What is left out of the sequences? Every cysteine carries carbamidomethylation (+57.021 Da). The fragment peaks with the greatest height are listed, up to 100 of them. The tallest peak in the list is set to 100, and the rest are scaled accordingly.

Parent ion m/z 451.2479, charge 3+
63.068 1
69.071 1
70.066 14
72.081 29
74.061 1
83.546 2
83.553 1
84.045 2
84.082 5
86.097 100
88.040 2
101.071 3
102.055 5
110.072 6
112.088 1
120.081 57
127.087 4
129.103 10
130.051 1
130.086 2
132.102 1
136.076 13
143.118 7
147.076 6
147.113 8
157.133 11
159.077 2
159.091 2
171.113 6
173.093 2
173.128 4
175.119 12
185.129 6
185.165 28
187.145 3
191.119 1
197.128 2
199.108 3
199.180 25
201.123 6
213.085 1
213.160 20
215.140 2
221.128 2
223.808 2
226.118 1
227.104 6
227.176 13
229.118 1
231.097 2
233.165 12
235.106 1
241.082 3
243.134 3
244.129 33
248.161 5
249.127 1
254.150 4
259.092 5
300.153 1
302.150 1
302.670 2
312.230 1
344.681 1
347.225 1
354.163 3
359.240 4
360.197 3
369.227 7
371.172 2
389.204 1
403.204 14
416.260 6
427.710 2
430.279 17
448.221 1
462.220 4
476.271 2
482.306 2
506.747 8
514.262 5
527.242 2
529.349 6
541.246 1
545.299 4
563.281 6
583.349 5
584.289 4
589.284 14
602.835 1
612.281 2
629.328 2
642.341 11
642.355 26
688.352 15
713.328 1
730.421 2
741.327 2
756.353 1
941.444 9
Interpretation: ILLASIES[Formyl]HANR (confidence 0.70); alternatively anything else (confidence 0.30)
Fragment assignments: y1 = 175.119, y3 = 360.197, y5 = 612.281, y6 = 741.327, y6(2+) = 371.172, y7(2+) = 427.710, y8 = 941.444, y9(2+) = 506.747, y10(2+) = 563.281, b2 = 227.176, y8-18(2+) = 462.220, a2 = 199.180, immonium E-18 = 84.045, immonium L/I = 86.097, immonium E = 102.055, immonium H = 110.072, immonium R-17 = 112.088

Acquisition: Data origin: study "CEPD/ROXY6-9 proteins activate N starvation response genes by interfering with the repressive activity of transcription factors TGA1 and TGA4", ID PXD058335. organism=Arabidopsis thaliana. The sample: strain: Col-0; material: root; treatment: biotin 150 µM, 1 h; extract: streptavidin pull-down of biotinylated proteins. Protease for the digest: trypsin. Mass spectrometer used: Q Exactive HF. Note that fragments of known charge are reported as if singly charged.